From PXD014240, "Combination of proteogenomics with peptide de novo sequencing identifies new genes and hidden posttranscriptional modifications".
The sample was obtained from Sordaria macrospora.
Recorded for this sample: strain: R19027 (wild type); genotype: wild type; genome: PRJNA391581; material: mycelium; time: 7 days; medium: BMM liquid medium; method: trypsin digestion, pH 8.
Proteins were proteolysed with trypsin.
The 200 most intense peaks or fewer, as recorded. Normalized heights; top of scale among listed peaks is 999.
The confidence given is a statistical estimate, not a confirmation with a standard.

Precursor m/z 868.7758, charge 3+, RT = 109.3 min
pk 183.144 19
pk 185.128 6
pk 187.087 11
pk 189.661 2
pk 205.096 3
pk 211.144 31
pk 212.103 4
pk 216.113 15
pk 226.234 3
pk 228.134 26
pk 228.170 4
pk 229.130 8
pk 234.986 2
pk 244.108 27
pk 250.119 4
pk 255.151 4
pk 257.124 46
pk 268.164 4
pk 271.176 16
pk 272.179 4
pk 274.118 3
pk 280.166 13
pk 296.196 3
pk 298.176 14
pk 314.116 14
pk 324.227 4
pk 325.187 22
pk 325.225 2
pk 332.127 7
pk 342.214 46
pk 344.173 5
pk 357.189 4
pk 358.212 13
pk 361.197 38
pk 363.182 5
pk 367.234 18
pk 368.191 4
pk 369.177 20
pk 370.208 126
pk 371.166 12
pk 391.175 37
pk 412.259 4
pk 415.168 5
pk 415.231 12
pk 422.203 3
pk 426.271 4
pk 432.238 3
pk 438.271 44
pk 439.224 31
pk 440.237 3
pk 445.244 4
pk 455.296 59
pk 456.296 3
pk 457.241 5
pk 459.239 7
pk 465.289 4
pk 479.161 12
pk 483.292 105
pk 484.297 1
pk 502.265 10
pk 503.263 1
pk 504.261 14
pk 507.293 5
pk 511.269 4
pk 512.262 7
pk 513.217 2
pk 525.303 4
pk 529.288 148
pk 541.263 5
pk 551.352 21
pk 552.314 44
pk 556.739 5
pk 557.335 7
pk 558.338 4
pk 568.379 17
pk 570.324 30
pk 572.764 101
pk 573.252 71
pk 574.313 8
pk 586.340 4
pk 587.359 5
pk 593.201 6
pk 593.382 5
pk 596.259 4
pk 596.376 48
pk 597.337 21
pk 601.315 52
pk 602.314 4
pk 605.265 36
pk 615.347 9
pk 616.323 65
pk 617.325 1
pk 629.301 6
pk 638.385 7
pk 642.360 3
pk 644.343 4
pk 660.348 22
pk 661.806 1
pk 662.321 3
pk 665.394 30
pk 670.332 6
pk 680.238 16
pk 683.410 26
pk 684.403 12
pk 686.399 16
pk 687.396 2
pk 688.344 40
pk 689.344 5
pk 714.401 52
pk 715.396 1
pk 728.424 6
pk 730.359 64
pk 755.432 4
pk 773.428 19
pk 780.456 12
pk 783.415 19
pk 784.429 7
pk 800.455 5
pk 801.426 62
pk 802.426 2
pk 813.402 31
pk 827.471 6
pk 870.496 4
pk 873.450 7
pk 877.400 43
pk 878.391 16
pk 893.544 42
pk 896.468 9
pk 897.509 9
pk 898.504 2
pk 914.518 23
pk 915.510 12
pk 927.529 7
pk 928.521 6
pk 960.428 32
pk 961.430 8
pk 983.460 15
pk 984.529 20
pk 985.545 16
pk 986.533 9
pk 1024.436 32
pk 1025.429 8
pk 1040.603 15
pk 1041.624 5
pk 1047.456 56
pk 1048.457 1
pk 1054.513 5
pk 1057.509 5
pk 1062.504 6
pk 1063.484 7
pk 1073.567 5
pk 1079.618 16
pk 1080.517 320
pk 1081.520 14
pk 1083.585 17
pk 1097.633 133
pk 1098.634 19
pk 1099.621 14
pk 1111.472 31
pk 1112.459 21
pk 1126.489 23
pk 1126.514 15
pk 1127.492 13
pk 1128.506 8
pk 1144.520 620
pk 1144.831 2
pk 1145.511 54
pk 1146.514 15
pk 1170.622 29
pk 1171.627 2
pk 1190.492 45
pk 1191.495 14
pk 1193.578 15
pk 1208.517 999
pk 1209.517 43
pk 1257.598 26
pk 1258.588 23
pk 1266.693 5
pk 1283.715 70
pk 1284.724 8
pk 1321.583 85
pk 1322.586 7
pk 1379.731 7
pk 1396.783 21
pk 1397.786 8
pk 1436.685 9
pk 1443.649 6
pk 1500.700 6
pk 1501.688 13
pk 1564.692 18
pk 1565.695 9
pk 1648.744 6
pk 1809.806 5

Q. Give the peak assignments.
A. 361.197 = y2+ +WR, 432.238 = y3+ +A, 529.288 = y4+ +P, 616.323 = y5+ +S, 730.359 = y6+ +N, 877.400 = y7+ +M[Oxidation], 1024.436 = y8+ +M[Oxidation], 1111.472 = y9+ +S, 1208.517 = y10+ +P, 1321.583 = y11+ +L, 1564.692 = y13+ +GW, 228.134 = b3+ +LGG, 370.208 = b5+ +AA, 483.292 = b6+ +I, 596.376 = b7+ +L, 683.410 = b8+ +S, 780.456 = b9+ +P, 893.544 = b10+ +I, 1040.603 = b11+ +F, 1097.633 = b12+ +G, 1283.715 = b13+ +W, 1396.783 = b14+ +L, 344.173 = y2-NH3+, 512.262 = y4-NH3+, 813.402 = y7-CH4SO+, 960.428 = y8-CH4SO+, 1144.520 = y10-CH4SO+, 1190.492 = y10-H2O+, 596.259 = y10-NH3++, 1257.598 = y11-CH4SO+, 1500.700 = y13-CH4SO+, 465.289 = b6-H2O+, 665.394 = b8-H2O+, 1079.618 = b12-H2O+, 342.214 = a5+, 455.296 = a6+, 568.379 = a7+, 185.128 = internal AI, 205.096 = internal FG, 211.144 = internal PI, 216.113 = internal GW-CO, 244.108 = internal GW, 257.124 = internal GGAA, 280.166 = internal LSP-H2O, 298.176 = internal LSP, 314.116 = internal PSM[Oxidation]-H2O, 332.127 = internal PSM[Oxidation], 357.189 = internal GWL, 358.212 = internal PIF, 391.175 = internal FGW, 415.231 = internal PIFG, 445.244 = internal SPIF, 479.161 = internal PSM[Oxidation]M[Oxidation], 504.261 = internal IFGW, 593.201 = internal PSM[Oxidation]M[Oxidation]N, 601.315 = internal PIFGW, 680.238 = internal PSM[Oxidation]M[Oxidation]NS, 714.401 = internal PIFGWL, 456.296 = a6+ M+1, 484.297 = b6+ M+1, 602.314 = internal PIFGW M+1, 617.325 = y5+ M+1, 961.430 = y8-CH4SO+ M+1, 1098.634 = b12+ M+1, 1191.495 = y10-H2O+ M+1, 1209.517 = y10+ M+1, 1284.724 = b13+ M+1, 1322.586 = y11+ M+1, 1397.786 = b14+ M+1, 1565.695 = y13+ M+1

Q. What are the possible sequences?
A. LGGAAILSPIFGWLPSM[Oxidation]M[Oxidation]NSPAWR (confidence 0.99)

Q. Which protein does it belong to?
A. Importin N-terminal domain-containing protein (SMACR_03526, A0A8S9A677), residues 363 to 386.

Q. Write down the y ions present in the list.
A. y2, y3, y4, y5, y6, y7, y8, y9, y10, y11 and y13.